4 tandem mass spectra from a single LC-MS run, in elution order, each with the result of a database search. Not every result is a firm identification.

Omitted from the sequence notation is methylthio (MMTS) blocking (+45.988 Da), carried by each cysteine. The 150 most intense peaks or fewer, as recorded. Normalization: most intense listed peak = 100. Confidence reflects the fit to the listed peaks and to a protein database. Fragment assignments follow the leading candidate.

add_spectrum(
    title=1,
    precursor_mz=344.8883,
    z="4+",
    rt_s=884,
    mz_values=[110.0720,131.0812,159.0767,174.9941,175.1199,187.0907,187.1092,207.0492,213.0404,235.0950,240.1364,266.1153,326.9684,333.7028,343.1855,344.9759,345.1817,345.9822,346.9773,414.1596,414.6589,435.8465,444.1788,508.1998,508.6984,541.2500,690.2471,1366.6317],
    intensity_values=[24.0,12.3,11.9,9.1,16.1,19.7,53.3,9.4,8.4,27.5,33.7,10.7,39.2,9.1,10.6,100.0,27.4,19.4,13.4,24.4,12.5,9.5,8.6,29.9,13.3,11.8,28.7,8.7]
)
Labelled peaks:
175.12	y1 +R
541.25	y4 +HND
690.25	y5 +C
414.16	y6^2+ +H
508.20	y8^2+ +ST
110.07	H immonium
414.66	y6^2+ isotope
508.70	y8^2+ isotope
Rank 1: VCISTHCHNDR
Confidence: 99%
Chemical formula: C52H85N19O17S4 | Calculated mass: 1375.5254 Da | Share of listed intensity explained: 27%

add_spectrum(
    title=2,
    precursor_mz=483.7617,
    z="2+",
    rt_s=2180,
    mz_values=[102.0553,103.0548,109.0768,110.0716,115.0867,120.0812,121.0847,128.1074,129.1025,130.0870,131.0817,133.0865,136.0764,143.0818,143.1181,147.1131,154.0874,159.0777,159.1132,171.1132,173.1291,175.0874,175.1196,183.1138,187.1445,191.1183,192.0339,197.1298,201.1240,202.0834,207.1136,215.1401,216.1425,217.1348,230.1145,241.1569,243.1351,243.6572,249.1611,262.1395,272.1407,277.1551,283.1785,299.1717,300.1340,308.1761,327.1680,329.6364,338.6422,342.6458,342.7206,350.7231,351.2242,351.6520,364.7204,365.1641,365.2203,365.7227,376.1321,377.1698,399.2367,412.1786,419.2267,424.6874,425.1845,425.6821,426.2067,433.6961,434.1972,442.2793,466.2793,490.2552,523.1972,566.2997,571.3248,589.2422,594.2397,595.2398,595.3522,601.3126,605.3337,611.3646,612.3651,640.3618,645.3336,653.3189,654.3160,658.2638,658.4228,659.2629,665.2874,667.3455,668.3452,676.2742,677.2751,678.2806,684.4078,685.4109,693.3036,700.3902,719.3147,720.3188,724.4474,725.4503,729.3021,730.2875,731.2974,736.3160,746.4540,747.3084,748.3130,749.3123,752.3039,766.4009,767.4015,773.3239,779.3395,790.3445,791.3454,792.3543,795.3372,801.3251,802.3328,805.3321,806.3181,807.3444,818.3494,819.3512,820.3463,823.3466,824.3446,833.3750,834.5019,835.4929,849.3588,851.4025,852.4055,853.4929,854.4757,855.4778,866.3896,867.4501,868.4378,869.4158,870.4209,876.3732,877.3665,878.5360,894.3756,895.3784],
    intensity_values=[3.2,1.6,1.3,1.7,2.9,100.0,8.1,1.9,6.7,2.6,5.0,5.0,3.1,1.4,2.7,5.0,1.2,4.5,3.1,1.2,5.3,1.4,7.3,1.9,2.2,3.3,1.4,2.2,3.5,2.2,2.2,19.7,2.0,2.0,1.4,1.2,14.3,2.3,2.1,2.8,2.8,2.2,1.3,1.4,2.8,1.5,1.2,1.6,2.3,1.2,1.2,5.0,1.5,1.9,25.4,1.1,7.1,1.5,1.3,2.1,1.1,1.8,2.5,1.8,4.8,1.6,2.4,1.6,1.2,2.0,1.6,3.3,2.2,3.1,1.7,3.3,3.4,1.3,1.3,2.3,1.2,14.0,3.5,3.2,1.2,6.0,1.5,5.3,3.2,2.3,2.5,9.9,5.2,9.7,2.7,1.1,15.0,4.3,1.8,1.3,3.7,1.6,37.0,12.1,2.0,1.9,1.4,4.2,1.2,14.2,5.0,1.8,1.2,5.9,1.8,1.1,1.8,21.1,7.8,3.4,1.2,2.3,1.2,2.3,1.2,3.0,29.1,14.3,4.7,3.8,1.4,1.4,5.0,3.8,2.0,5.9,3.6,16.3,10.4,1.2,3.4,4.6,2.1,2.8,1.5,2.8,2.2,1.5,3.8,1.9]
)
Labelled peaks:
147.11	y1 +K
262.14	y2 +D
377.17	y3 +D
490.26	y4 +L
653.32	y5 +Y
327.17	y5^2+
766.40	y6 +L
867.45	y7 +T
201.12	b2 +VT
129.10	y1-H2O
130.09	y1-NH3
183.11	b2-H2O
173.13	a2
136.08	Y immonium
654.32	y5 isotope
767.40	y6 isotope
Rank 1: VTLYLDDK
Confidence: 90%
Chemical formula: C44H71N9O15 | Calculated mass: 965.5070 Da | Share of listed intensity explained: 8%

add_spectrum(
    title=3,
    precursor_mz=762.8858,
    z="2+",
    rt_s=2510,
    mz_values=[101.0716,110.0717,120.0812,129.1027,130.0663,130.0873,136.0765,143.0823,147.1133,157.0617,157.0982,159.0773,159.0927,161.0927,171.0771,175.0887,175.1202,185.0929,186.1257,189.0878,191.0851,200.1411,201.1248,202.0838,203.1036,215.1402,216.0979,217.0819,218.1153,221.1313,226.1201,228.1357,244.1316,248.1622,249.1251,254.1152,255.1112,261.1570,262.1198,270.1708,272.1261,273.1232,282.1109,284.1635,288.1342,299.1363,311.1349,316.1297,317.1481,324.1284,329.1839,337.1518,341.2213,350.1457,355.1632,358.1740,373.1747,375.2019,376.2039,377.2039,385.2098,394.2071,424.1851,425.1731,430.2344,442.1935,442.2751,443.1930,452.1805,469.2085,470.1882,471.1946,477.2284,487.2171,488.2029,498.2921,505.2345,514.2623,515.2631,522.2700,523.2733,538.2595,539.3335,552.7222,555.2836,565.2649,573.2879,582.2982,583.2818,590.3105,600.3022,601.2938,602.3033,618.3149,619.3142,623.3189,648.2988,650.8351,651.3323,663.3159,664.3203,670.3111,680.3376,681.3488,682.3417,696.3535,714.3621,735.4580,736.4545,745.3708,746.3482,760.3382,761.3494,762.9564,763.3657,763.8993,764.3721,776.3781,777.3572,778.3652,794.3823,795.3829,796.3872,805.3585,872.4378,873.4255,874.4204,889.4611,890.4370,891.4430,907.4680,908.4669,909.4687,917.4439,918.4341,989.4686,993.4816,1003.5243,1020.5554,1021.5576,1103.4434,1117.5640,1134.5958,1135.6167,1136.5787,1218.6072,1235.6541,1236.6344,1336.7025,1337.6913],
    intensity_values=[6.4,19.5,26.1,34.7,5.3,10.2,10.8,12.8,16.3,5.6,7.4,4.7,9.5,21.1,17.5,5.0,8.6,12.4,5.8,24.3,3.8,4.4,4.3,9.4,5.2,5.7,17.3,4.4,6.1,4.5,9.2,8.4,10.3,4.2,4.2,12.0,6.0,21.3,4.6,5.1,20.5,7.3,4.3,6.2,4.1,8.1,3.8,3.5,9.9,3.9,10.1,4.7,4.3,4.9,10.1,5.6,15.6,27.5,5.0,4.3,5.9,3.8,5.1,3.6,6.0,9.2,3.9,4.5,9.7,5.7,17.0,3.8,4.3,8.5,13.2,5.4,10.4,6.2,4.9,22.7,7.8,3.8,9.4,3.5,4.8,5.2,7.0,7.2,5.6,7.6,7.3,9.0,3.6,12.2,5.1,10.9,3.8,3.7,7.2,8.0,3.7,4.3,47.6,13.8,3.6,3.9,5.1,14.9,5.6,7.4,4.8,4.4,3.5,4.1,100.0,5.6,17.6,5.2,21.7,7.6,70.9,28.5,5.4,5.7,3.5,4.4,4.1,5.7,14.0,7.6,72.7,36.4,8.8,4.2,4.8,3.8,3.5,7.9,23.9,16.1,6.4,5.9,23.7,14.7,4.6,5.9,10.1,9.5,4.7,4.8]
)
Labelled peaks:
147.11	y1 +K
261.16	y2 +N
375.20	y3 +N
522.27	y4 +F
623.32	y5 +T
680.34	y6 +G
794.38	y7 +N
907.47	y8 +L
1020.56	y9 +L
1134.60	y10 +N
1235.65	y11 +T
1336.70	y12 +T
189.09	b2 +TS
505.23	b5 +TTN
618.31	b6 +L
1003.52	b10
129.10	y1-H2O
130.09	y1-NH3
244.13	y2-NH3
358.17	y3-NH3
663.32	y6-NH3
776.38	y7-H2O
777.36	y7-NH3
889.46	y8-H2O
890.44	y8-NH3
1117.56	y10-NH3
1218.61	y11-NH3
171.08	b2-H2O
272.13	b3-H2O
373.17	b4-H2O
487.22	b5-H2O
488.20	b5-NH3
600.30	b6-H2O
601.29	b6-NH3
714.36	b7-NH3
161.09	a2
159.08	int. GT
185.09	int. TT-H2O
200.14	int. NL-CO
203.10	int. TT
216.10	int. TN
221.13	int. TF-CO
228.14	int. NL
249.13	int. TF
255.11	int. NGT-H2O
262.12	int. FN
273.12	int. NGT
299.14	int. TTN-H2O
317.15	int. TTN
329.18	int. TNL
341.22	int. NLL
430.23	int. TTNL
120.08	F immonium
376.20	y3 isotope
523.27	y4 isotope
619.31	b6 isotope
664.32	y6-NH3 isotope
778.37	y7-NH3 isotope
795.38	y7 isotope
796.39	y7 2nd isotope
891.44	y8-NH3 isotope
908.47	y8 isotope
909.47	y8 2nd isotope
1021.56	y9 isotope
Rank 1: TSTTNLLNGTFNNK
Confidence: 99%
Chemical formula: C64H105N19O24 | Calculated mass: 1523.7580 Da | Share of listed intensity explained: 59%

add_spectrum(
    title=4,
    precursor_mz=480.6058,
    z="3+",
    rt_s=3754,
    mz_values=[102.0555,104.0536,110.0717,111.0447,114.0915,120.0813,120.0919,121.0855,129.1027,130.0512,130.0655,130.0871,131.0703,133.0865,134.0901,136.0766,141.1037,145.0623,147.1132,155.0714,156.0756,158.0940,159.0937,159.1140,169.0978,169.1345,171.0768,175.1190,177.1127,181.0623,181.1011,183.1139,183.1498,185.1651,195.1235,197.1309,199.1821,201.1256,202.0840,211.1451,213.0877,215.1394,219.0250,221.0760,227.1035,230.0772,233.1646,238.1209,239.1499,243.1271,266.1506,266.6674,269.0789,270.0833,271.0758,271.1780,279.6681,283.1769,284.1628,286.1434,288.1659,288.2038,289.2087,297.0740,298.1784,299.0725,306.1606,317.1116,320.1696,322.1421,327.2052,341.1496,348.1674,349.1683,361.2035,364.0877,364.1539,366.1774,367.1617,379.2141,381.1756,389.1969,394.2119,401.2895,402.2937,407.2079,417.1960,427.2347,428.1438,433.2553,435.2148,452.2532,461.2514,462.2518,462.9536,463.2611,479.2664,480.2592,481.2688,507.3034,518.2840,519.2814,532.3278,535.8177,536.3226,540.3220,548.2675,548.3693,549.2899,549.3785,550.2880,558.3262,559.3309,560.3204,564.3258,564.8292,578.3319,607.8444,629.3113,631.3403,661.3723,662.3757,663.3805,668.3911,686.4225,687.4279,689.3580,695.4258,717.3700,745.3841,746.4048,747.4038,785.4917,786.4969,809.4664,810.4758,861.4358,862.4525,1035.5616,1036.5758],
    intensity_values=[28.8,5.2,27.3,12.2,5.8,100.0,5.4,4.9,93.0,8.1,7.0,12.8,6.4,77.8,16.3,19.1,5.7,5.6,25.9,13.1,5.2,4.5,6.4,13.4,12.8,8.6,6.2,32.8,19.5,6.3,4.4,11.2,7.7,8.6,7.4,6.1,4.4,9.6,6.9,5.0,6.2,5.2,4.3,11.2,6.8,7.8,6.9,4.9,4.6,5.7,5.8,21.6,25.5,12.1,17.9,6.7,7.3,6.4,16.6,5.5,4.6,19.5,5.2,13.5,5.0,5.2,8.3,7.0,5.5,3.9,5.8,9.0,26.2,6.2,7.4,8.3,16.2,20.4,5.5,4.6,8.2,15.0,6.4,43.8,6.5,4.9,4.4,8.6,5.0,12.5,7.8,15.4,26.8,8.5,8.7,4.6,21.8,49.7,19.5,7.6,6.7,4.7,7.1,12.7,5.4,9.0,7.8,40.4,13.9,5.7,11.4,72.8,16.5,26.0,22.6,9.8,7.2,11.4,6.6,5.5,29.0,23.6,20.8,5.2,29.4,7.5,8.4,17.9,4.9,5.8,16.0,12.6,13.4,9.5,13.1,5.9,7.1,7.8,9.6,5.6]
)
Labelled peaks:
175.12	y1 +R
288.20	y2 +L
401.29	y3 +L
695.43	y5 +FF
809.47	y6 +N
1035.56	y8 +PE
518.28	y8^2+
631.34	b5
745.38	b6 +N
158.09	y1-NH3
271.18	y2-NH3
461.25	y7-NH3^2+
102.06	E immonium
120.08	F immonium
136.08	Y immonium
121.09	F immonium isotope
289.21	y2 isotope
402.29	y3 isotope
810.48	y6 isotope
Rank 1: IKYPENFFLLR
Confidence: 65%
Competing matches: IKYPENFFILR (35%)

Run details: The origin of the sample is Saccharomyces cerevisiae. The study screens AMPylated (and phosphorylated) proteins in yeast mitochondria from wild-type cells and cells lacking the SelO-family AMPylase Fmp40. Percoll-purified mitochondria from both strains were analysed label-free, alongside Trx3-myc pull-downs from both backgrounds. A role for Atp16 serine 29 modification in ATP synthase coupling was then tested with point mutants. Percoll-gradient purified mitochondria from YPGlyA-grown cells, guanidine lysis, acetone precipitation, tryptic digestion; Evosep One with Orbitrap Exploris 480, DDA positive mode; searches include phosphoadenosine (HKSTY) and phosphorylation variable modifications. Sample conditions: material: mitochondria; method: Orbitrap Exploris 480, DDA positive mode. The sample was digested using trypsin.